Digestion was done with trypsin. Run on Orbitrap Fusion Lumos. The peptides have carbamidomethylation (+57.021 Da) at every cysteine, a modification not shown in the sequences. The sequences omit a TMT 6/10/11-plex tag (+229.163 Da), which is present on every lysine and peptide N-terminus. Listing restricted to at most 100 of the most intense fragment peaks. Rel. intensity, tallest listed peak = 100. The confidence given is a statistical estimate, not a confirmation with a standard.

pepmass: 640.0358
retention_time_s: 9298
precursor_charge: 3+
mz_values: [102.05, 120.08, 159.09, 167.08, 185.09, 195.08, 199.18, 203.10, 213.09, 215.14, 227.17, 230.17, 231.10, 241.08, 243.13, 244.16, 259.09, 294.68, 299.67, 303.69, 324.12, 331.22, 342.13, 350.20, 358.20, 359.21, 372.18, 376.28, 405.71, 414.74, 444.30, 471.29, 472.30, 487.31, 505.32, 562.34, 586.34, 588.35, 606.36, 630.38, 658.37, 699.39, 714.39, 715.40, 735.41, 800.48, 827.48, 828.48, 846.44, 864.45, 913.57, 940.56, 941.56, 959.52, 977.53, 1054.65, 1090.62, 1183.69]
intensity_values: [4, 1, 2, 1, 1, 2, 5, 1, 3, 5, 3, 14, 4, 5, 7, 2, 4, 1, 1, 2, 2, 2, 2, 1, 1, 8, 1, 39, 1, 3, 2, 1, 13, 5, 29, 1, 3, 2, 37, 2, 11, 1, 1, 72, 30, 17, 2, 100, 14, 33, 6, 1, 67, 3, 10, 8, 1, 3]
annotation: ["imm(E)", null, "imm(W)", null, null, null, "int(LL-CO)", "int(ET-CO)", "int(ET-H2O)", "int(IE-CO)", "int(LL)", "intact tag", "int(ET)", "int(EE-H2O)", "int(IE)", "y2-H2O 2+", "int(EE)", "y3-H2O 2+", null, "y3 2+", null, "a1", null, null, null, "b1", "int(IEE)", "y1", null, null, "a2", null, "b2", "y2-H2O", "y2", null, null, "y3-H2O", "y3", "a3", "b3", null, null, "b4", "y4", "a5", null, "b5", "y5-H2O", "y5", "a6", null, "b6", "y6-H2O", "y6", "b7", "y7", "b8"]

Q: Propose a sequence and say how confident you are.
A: {"ELWGLLIEETEK": "99%"}

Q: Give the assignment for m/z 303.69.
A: m/z 303.69: y3 2+, the last 3 residues (TEK), charge 2+.

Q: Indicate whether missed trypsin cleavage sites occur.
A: No missed sites.

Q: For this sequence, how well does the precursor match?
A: The m/z should be 640.0361 in theory, so the error is -0.5 ppm.

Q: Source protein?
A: Spectrin beta chain (SPTBN1, A0ABI7VQT8), residues 1574 to 1585.